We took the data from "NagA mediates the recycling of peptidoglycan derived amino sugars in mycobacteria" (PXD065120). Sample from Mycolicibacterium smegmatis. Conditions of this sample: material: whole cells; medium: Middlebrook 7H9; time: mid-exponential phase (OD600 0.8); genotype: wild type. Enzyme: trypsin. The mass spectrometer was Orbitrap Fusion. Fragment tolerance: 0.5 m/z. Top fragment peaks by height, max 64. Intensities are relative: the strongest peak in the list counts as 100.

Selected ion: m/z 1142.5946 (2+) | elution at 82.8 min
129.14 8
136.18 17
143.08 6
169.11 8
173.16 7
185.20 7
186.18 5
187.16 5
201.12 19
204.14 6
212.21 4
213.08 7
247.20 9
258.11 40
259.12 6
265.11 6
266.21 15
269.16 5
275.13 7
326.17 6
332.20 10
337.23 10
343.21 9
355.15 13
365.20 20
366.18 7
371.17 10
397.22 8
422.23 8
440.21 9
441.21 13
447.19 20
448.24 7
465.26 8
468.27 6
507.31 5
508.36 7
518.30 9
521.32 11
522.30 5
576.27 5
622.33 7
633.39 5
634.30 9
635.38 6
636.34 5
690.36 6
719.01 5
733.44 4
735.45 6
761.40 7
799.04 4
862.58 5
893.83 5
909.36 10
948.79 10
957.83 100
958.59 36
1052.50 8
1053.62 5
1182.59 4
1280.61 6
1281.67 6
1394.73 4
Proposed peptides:
  AADLPPAVGVLVEYQAGDADKGK, almost certain
Theoretical neutral mass: 2283.1747 Da
Matched intensity: 49%
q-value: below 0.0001
Species: Mycolicibacterium smegmatis
Order not fixed by the main ion series: P6-A7, G9-L11, V12-E13, Y14-Q15, G22-K23
Peak identities:
- 129.14: y1-H2O
- 136.18: Imm-Y
- 143.08: b2
- 187.16: y2-NH3
- 204.14: y2
- 258.11: b3
- 332.20: y3
- 343.21: a4
- 371.17: b4
- 440.21: a5
- 447.19: y4
- 448.24: y4 isotope
- 468.27: b5
- 518.30: y5
- 633.39: y6
- 636.34: b7
- 690.36: y7
- 735.45: b8
- 761.40: y8
- 909.36: y18(2+)
- 957.83: y19(2+)
- 1052.50: y10
- 1053.62: y10 isotope
- 1280.61: y12